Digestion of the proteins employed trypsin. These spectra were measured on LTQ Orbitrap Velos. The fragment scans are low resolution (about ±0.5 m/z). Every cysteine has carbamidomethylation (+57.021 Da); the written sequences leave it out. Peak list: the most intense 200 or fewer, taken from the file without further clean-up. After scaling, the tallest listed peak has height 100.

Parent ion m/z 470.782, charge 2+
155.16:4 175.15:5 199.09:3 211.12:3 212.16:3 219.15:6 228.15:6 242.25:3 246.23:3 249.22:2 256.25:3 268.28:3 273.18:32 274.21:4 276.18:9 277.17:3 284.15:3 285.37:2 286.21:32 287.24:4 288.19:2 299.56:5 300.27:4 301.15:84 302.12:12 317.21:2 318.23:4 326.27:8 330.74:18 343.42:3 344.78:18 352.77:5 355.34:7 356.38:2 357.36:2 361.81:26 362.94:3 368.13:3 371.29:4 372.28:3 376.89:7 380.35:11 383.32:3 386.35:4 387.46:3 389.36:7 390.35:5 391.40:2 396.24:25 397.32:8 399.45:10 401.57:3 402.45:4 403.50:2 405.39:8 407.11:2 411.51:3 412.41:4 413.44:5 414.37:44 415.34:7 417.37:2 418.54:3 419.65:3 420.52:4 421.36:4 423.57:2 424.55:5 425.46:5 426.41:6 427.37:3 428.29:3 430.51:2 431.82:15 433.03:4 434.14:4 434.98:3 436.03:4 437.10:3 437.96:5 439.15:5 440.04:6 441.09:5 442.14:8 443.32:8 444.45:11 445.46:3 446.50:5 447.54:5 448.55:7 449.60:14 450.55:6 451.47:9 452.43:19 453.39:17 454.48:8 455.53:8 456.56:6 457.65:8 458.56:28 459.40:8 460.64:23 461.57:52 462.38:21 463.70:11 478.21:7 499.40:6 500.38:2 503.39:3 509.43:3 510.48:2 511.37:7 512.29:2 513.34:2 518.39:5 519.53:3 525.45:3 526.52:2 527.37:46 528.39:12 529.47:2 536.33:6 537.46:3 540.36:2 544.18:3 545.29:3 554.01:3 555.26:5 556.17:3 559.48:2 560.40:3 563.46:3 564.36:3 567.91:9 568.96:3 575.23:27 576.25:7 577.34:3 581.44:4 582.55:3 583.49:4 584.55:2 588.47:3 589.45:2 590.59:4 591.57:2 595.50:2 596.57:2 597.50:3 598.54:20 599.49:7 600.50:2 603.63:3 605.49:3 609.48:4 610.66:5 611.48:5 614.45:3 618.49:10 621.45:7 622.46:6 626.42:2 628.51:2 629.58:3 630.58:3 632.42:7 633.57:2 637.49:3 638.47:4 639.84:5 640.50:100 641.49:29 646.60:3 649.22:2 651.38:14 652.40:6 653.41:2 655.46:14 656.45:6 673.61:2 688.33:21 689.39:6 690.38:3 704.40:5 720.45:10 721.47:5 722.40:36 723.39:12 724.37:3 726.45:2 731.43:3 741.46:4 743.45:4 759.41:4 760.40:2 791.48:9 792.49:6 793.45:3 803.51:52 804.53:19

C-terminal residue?
It is leucine or isoleucine (L/I).

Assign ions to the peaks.
y3+ +PGL 286.21 | y4+ +K 414.37 | y5+ +I 527.37 | y6+ +L 640.50 | y7+ +Y 803.51 | b2+ +HY 301.15 | b5+ +LIK 655.46 | b3-H2O+ 396.24 | b7-H2O+ 791.48 | a2+ 273.18 | p-H2O++ 461.57 | y4+ isotope 415.34 | y5+ isotope 528.39 | y6+ isotope 641.49 | b5+ isotope 656.45 | y7+ isotope 804.53

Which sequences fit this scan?
HYLIKPGL
Assignment confidence: secure, 99%

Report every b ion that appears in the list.
b2 and b5.

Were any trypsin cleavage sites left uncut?
None were missed.

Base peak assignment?
The peak at m/z 640.50 is y6+: the last 6 residues (LIKPGL), charge 1+.